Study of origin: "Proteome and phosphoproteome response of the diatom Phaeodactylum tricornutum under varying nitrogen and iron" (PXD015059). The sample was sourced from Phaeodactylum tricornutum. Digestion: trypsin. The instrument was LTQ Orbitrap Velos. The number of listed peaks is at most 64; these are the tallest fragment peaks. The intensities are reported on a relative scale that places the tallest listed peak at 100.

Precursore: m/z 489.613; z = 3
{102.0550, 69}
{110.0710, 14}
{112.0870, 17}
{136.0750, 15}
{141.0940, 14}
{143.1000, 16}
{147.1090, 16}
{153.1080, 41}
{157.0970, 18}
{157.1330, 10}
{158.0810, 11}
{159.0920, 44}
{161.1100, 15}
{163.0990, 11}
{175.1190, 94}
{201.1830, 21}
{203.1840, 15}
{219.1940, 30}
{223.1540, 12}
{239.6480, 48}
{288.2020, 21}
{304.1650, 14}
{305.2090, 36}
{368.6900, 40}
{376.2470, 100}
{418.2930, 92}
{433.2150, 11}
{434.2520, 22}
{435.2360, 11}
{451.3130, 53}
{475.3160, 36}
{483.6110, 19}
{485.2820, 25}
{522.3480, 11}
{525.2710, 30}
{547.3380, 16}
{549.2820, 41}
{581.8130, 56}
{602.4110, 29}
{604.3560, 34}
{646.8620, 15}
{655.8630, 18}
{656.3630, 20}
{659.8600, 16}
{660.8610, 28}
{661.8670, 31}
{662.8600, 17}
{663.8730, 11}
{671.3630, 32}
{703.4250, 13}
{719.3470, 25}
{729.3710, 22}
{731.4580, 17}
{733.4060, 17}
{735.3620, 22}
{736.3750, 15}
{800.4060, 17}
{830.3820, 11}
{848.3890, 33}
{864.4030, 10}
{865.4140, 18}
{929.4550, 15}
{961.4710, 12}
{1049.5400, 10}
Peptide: [iTRAQ8plex]-LAIEEEFRR 99%
Modified residues: an iTRAQ 8-plex tag on the N-terminus; Elemental formula: C58[13C]7H107N18[15N]O19; Calculated monoisotopic mass: 1465.8196 Da; Bond coverage: 6 of 8; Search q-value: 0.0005; Source protein: aspartate kinase (PTTT1_LOCUS14573, A0A8J9S651); Measured neutral mass: 1465.817 Da; Order not fixed by the main ion series: A2-I3, F7-R8
Fragment ions: 175.1190 [y1], 418.2930 [b1], 102.0550 [immonium E], 239.6480 [y3 2+], 368.6900 [y5 2+], 848.3890 [y6-NH3], 525.2710 [y8 2+], 602.4110 [b3], 719.3470 [y5-NH3], 483.6110 [parent-H2O 3+], 865.4140 [y6], 112.0870 [immonium R-NH3], 731.4580 [b4], 736.3750 [y5], 646.8620 [b8 2+], 304.1650 [y4 2+], 961.4710 [y7-NH3], 433.2150 [y6 2+], 1049.5400 [y8]